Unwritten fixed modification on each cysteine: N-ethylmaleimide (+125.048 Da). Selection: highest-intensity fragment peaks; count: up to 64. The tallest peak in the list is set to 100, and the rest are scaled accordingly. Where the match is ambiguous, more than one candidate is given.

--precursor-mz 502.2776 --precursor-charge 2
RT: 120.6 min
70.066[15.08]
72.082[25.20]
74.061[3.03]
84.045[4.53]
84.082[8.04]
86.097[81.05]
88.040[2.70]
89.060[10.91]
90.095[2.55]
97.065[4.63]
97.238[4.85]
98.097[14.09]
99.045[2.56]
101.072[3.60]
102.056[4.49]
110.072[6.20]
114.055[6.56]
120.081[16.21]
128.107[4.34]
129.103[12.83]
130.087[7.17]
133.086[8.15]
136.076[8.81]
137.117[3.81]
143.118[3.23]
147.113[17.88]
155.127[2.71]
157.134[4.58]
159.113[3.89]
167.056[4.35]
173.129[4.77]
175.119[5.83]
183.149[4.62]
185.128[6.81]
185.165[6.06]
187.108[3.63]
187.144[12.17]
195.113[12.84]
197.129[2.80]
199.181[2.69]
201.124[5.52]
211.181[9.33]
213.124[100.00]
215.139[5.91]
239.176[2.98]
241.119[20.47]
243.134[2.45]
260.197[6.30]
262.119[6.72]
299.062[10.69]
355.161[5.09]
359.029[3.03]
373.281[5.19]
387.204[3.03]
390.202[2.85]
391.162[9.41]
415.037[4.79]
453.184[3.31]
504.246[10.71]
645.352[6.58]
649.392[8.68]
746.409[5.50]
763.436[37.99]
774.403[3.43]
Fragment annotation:
* 147.11 = y1
* 260.20 = y2
* 373.28 = y3
* 649.39 = y5
* 763.44 = y6
* 241.12 = b2
* 355.16 = b3
* 129.10 = y1-18
* 130.09 = y1-17
* 746.41 = y6-17
* 114.06 = a1
* 213.12 = a2
* 215.14 = internal EL-28
* 243.13 = internal EL
* 262.12 = internal NF
* 390.20 = internal FEL
* 391.16 = internal NFE
* 504.25 = internal NFEL
* 72.08 = imm. V
* 84.05 = imm. E-18
* 84.08 = imm. K-17
* 86.10 = imm. L/I
* 88.04 = imm. D
* 102.06 = imm. E
* 120.08 = imm. F
Candidate: [Delta:H(2)C(2)]-DVNFELIK - 80%

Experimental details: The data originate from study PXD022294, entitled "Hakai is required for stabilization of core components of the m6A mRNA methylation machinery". The sample derives from Drosophila melanogaster. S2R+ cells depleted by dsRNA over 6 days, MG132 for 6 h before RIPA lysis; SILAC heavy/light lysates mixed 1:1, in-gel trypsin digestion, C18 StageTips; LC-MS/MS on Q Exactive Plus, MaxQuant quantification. Recorded for this sample: strain: S2R+; material: cells; silac mix: Hakai knockdown (heavy) vs lacZ control knockdown (light), forward. Proteins were proteolysed with trypsin. These are HCD spectra acquired on Q Exactive Plus.